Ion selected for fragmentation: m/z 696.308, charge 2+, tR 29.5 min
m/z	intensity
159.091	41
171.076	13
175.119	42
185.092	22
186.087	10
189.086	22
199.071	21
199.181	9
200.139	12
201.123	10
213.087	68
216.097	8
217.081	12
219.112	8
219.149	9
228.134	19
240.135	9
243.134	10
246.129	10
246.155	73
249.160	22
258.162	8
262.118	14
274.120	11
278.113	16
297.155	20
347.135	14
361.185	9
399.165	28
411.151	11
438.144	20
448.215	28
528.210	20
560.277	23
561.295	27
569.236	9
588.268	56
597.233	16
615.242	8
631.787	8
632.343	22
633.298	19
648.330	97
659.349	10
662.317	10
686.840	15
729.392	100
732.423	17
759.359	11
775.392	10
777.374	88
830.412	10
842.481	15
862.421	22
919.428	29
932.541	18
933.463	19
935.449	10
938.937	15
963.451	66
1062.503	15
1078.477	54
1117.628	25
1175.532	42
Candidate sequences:
#1 ESPDWESLSDAR 99%
Molecular formula: C58H86N16O24
Monoisotopic mass: 1390.6001 Da
Matched intensity: 57%
Fragment assignments: y6 648.33, y7 777.37, y2 246.16, internal PD 213.09, y8 963.45, y10++ 588.27, y9 1078.48, y10 1175.53, y1 175.12, Imm-W 159.09, internal PDW 399.17, y4 448.22, y5 561.30, a2 189.09, internal SP 185.09, b2-H2O 199.07, internal PDWE 528.21, b5-H2O 597.23, b2 217.08, y7-H2O 759.36, b4-H2O 411.15, internal SL 201.12, y3 361.19, b5 615.24, y11++ 631.79

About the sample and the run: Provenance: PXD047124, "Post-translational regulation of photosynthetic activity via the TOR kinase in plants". Species: Nicotiana benthamiana. Conditions of this sample: material: leaf; treatment: biotin labelling; time: 30 min; extract: streptavidin enrichment of biotinylated proteins. Peptides were produced with trypsin as the protease. The spectra come from Q Exactive, and fragmentation was by HCD.